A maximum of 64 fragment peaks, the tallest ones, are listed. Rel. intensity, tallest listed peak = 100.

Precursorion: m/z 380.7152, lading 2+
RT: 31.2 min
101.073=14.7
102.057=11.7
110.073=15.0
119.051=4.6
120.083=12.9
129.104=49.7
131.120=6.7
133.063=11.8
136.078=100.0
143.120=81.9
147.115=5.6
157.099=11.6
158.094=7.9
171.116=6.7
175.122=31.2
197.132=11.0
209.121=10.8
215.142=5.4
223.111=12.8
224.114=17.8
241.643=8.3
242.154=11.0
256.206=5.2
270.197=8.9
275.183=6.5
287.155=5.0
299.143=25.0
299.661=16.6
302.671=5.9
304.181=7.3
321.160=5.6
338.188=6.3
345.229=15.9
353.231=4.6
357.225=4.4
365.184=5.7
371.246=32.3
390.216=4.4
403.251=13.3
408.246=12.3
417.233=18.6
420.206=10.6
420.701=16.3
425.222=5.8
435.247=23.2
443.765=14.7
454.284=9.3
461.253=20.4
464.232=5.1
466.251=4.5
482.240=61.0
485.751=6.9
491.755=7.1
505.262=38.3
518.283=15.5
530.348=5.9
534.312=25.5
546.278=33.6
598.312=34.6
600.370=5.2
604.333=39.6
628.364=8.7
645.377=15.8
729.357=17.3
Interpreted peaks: 175.122 -> y1 +R | 345.229 -> y3 +GI | 505.262 -> y4 +C[Carbamidomethyl] | 604.333 -> y5 +V | 302.671 -> y5^2 | 157.099 -> b2 +GV | 158.094 -> y1-NH3 | 270.197 -> y2-H2O | 129.104 -> a2
Candidate: GVVC[Carbamidomethyl]GIR
Conf.: 0.90
Monoisotopic mass: 759.4061 Da
Error: +12.7 ppm
Share of listed intensity explained: 19%
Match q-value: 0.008
Observed mass: 759.416 Da
Order not fixed by the main ion series: G1-V2, G5-I6

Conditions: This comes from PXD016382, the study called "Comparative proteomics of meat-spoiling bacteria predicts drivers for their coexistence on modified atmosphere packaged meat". The sample: material: bacterial cells; medium: meat simulation medium; time: exponential growth phase. Proteolysis: trypsin. Mass spectrometer Q Exactive HF-X, fragmentation HCD.